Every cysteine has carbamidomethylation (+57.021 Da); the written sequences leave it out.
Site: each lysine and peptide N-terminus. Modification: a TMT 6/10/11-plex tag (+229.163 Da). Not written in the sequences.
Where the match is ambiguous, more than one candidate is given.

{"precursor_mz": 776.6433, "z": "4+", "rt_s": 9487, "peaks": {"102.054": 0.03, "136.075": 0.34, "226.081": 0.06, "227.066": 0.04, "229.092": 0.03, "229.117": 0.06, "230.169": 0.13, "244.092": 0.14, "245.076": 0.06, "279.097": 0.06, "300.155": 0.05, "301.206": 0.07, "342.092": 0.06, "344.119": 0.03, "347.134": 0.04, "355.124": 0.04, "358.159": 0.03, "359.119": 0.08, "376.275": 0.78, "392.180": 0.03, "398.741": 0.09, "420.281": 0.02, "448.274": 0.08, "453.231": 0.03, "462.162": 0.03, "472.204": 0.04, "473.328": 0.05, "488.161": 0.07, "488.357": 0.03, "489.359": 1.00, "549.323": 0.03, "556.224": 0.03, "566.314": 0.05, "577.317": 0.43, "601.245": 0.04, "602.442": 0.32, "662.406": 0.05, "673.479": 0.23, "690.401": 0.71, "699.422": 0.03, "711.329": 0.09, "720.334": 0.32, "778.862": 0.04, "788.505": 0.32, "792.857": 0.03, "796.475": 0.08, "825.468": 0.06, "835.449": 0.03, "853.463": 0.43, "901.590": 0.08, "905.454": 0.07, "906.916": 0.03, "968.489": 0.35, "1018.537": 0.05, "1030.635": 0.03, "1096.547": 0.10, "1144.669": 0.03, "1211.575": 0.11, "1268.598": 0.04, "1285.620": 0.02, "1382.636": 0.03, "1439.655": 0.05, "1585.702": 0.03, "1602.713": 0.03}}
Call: AFELYDQDGNGYIDENELDALLK
Match confidence: 0.99
Formula: C133[13C]8H213N29[15N]2O47
Theoretical neutral mass: 3102.5439 Da
Precursor mass error: +0.1 ppm
Backbone bonds with an ion: 20 of 22
Taxon: Felis catus
Order not fixed by the main ion series: I13-E15
Fragment matches: E immonium (102.054), Y immonium (136.075), int DE-H2O (227.066), int GNG (229.092), int ID (229.117), whole tag (230.169), int DQ (244.092), int DE (245.076), int YD (279.097), int LDA (300.155), b1 (301.206), int DGNG (344.119), int IDE (358.159), int DQD (359.119), y1 (376.275), int LYD (392.180), a2 (420.281), b2 (448.274), int IDEN (472.204), int DENE (488.161), y2 (489.359), a3 (549.323), b3 (577.317), y3 (602.442), a4 (662.406), y4 (673.479), b4 (690.401), y5 (788.505), a5 (825.468), b5-H2O (835.449), b5 (853.463), y6 (901.590), b6 (968.489), y7 (1030.635), b7 (1096.547), y8 (1144.669), b8 (1211.575), b9 (1268.598), b10 (1382.636), b11 (1439.655), b12-NH3 (1585.702), b12 (1602.713)

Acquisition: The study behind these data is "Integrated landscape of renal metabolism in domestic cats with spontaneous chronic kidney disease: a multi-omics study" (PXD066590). Derived from Felis catus. Recorded for this sample: material: kidney cortex. Digest: trypsin. Tandem mass spectra were obtained on Orbitrap Fusion Lumos.